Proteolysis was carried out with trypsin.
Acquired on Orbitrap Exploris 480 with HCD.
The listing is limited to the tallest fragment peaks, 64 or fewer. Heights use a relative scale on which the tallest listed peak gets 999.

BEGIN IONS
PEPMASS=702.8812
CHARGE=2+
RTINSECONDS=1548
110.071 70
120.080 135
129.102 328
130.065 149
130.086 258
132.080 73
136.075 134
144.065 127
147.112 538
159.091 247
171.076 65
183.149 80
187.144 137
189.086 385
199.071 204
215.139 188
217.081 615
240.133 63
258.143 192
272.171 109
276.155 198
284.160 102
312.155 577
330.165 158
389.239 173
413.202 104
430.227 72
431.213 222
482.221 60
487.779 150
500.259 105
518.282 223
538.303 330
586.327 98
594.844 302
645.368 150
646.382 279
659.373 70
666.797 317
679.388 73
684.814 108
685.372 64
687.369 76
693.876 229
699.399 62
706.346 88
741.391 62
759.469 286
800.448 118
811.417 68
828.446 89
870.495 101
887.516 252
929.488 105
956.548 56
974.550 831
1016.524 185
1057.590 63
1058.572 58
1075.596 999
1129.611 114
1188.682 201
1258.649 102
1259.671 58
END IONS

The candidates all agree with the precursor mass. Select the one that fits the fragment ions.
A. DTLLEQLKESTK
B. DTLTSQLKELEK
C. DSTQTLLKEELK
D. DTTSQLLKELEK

B - DTLTSQLKELEK.

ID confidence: confident, 99%
Explained peaks: y9 = 1075.596 | y8 = 974.550 | b2 = 217.081 | b3-H2O = 312.155 | y1 = 147.112 | a2 = 189.086 | y9 2+ = 538.303 | y1-H2O = 129.102 | y10 2+ = 594.844 | y5 = 646.382 | y1-NH3 = 130.086 | y7 = 887.516 | precursor-H2O 2+ = 693.876 | y4 = 518.282 | b4 = 431.213 | b2-H2O = 199.071 | y10 = 1188.682 | y2 = 276.155 | y2-H2O = 258.143 | int(TL) = 215.139 | b9 = 1016.524 | y3 = 389.239 | b3 = 330.165 | y11 2+ = 645.368 | y8 2+ = 487.779 | int(TL-CO) = 187.144 | b10 = 1129.611 | b4-H2O = 413.202 | b11 = 1258.649 | y7-NH3 = 870.495 | y10-NH3 2+ = 586.327 | int(LTSQ) = 430.227 | y9-H2O = 1057.590 | y9-NH3 = 1058.572 | y8-H2O = 956.548